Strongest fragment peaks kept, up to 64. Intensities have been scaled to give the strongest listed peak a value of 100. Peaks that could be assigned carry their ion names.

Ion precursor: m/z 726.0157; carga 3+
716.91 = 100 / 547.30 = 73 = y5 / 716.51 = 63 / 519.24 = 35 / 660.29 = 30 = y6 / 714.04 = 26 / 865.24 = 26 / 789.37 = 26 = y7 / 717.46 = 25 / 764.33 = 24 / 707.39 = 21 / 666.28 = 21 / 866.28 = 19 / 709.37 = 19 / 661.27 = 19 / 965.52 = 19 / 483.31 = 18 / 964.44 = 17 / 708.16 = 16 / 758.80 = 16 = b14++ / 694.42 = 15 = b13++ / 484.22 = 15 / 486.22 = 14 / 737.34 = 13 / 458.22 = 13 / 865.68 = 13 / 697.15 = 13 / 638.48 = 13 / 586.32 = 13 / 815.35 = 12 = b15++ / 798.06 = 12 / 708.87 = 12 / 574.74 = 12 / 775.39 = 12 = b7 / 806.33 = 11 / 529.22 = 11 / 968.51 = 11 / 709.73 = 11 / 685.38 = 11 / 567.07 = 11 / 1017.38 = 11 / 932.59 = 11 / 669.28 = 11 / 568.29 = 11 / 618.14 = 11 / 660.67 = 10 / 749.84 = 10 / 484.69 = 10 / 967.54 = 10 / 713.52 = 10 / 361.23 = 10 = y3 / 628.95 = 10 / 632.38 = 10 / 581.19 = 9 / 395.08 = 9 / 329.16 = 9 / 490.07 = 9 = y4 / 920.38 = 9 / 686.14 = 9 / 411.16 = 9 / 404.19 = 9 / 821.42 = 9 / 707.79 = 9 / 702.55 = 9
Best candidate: MLKGEESPDEGTLELGESVR
Match probability: 90%
Organism: Prymnesium parvum

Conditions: Organism(s): Prymnesium parvum. Recorded for this sample: strain: 12B1; material: lyophilized cell pellet; extract: tryptic peptides (urea/SDS lysate). Protease for the digest: trypsin. These are CID spectra acquired on Orbitrap Fusion. Fragments were measured at unit resolution, so match them within 0.5 m/z.